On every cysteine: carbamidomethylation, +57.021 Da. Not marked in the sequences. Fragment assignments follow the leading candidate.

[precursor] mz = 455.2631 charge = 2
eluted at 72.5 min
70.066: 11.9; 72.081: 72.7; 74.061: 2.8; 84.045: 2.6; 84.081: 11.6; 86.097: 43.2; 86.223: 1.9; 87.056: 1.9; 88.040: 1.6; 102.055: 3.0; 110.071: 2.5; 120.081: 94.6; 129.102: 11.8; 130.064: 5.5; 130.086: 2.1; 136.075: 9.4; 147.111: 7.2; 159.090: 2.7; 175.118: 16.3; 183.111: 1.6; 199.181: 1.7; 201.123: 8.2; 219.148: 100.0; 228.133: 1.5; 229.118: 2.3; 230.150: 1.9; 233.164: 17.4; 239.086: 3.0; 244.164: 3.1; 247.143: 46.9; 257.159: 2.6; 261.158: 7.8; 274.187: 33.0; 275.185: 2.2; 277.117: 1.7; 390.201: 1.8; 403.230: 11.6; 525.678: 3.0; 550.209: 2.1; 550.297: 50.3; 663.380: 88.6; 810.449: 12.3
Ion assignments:
72.081: imm. V
84.045: imm. E-H2O
86.097: imm. L/I
102.055: imm. E
120.081: imm. F
175.118: y1
201.123: int(EV-CO)
219.148: a2
229.118: int(EV)
233.164: int(FL-CO)
247.143: b2
257.159: y2-NH3
261.158: int(FL)
274.187: y2
277.117: int(FE)
390.201: int(LFE)
403.230: y3
550.297: y4
663.380: y5
810.449: y6
Candidate: VFLFEVR
P(correct): 99%
PTMs: none
Molecular formula: C45H68N10O10
Theoretical neutral mass: 908.5120 Da
Matched intensity: 87%
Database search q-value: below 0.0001
Species: Nasonia vitripennis
Neutral mass: 908.512 Da
Residues the ladder does not order: none

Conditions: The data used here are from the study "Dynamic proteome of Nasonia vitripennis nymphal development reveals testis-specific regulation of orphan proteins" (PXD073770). The sample originates from Nasonia vitripennis. Digestion: trypsin. Spectra from Q Exactive HF.